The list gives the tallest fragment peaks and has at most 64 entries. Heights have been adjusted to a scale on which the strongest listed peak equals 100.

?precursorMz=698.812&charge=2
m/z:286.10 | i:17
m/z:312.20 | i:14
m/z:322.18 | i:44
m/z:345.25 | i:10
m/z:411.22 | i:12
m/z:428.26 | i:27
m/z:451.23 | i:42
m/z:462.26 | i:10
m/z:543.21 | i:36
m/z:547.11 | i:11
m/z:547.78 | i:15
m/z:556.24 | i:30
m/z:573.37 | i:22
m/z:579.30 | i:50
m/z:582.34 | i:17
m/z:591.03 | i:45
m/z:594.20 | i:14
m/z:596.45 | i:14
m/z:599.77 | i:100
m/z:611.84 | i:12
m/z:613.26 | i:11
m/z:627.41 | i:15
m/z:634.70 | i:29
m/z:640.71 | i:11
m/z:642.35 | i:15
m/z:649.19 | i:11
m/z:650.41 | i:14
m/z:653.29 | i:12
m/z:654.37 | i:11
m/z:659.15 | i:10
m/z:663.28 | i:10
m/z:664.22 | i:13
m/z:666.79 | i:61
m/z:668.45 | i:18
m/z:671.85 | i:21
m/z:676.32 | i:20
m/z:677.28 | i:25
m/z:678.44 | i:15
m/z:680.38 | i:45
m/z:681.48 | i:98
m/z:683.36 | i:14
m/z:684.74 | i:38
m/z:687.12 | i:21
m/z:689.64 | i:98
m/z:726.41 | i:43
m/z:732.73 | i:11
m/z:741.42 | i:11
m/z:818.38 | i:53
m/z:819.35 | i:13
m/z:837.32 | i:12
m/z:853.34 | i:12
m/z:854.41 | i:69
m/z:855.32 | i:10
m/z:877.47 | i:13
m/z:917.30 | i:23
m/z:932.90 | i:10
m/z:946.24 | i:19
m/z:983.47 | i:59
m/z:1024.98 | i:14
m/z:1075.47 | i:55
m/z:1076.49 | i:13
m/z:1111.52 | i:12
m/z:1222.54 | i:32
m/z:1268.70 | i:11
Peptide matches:
- [Formyl]-GISQEQM[Oxidation]QEFR - high
Modified residues: formylation on the N-terminus and oxidation on M7; Cleavages seen: 9 of 10; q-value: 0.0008; Taxon: Homo sapiens; Residues the ladder does not order: G1-I2
Peak assignments: 286.10 = b3; 322.18 = y2; 451.23 = y3; 543.21 = b5; 556.24 = y8++; 579.30 = y4; 599.77 = y9++; 653.29 = b6-H2O; 689.64 = p-H2O++; 726.41 = y5; 818.38 = b7; 819.35 = b7 isotope; 854.41 = y6; 855.32 = y6 isotope; 983.47 = y7; 1075.47 = b9; 1076.49 = b9 isotope; 1111.52 = y8; 1222.54 = b10

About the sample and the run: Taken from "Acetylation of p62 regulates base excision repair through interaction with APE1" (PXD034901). Species sampled: Homo sapiens. Sample conditions: material: cells; genotype: Flag-p62 K264Q (acetylation-mimic) expression; treatment: pull-down bait Flag-p62-K264Q; extract: Flag-M2 affinity purification. The protease used was trypsin. Run on LTQ Orbitrap Elite, fragmented with CID. Fragments were measured at unit resolution, so match them within 0.5 m/z.